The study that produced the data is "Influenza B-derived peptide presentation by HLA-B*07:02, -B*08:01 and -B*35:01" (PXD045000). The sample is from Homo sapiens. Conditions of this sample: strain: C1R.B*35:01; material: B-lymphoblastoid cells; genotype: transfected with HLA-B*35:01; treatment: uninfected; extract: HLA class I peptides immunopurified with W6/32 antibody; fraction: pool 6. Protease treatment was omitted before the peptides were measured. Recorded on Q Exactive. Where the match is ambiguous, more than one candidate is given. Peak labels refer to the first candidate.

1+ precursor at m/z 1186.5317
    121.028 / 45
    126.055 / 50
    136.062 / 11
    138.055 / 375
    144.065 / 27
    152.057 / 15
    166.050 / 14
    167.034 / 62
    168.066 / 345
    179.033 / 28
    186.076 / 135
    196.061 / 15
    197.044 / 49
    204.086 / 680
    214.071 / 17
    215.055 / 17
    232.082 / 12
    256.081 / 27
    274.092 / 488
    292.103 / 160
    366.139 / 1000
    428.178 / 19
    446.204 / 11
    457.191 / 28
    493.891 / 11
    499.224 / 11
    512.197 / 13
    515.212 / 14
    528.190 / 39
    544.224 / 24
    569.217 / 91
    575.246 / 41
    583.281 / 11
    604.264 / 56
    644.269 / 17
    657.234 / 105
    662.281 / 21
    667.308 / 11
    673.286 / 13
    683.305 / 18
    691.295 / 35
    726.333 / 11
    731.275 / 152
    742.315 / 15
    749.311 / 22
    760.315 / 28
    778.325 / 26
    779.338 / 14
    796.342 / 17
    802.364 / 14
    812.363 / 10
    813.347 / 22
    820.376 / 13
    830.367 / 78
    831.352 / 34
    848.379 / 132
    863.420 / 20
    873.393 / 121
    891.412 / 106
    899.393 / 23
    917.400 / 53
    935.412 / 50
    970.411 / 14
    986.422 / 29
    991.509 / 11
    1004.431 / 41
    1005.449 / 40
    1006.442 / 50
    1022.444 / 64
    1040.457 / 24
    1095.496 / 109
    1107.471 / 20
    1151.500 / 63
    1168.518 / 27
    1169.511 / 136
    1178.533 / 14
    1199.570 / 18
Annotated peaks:
ion	m/z
y5	583.281
b5	604.264
b6 +S	691.295
b7 +S	778.325
b8 +I	891.412
b9 +N	1005.449
y9-NH3	1022.444
b6-H2O	673.286
b7-H2O	760.315
b8-H2O	873.393
a8	863.420
precursor-H2O	1168.518
precursor-NH3	1169.511
Interpretation: FPTEESSINY
Estimated probability: 90%
Mods: none
Bond coverage: 5 of 9
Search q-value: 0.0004
Order not fixed by the main ion series: F1-E5